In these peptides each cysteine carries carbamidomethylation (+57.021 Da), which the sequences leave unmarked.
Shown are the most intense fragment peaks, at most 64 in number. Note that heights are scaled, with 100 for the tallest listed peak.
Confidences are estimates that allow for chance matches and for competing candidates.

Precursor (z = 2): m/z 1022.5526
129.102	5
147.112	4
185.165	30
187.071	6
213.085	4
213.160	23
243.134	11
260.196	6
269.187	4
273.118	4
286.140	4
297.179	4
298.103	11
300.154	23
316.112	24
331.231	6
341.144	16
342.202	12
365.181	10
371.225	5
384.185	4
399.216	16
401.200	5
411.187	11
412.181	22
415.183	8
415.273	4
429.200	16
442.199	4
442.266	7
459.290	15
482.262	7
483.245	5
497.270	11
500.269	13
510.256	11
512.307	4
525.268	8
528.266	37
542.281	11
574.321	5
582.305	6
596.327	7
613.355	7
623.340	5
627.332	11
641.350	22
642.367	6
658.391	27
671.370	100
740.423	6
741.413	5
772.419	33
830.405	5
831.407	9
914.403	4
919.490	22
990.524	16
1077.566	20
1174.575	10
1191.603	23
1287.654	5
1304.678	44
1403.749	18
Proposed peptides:
1. VIEGELVINSAFTPDQALK | 99%
Modifications: none
Formula: C92H150N22O30
Share of listed intensity explained: 79%
Backbone bonds with an ion: 17 of 18
Observed mass: 2043.091 Da
Order taken from the database: V1-I2
Fragment ions:
y1-H2O 129.102
y1 147.112
a2 185.165
internal-EG 187.071
internal-PD 213.085
b2 213.160
internal-IE 243.134
y2 260.196
internal-NSA 273.118
internal-EGE-H2O 298.103
internal-IEG 300.154
internal-EGE 316.112
y3 331.231
internal-PDQ 341.144
b3 342.202
b4 399.216
internal-PDQA 412.181
internal-IEGE 429.200
y4-NH3 442.266
y4 459.290
a5 500.269
b5-H2O 510.256
internal-PDQAL 525.268
b5 528.266
y5 574.321
a6 613.355
b6-H2O 623.340
b6 641.350
y6 671.370
b7 740.423
y7 772.419
y8 919.490
y9 990.524
y10 1077.566
y11-NH3 1174.575
y11 1191.603
y12-NH3 1287.654
y12 1304.678
y13 1403.749

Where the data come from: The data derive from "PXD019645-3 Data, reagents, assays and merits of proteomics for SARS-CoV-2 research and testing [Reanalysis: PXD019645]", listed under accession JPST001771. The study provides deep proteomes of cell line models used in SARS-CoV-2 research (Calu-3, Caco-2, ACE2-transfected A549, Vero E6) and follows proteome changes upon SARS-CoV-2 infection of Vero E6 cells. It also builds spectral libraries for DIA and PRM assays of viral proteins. Recorded for this sample: material: cells. For digestion, trypsin was used. Instrument: Orbitrap Fusion Lumos.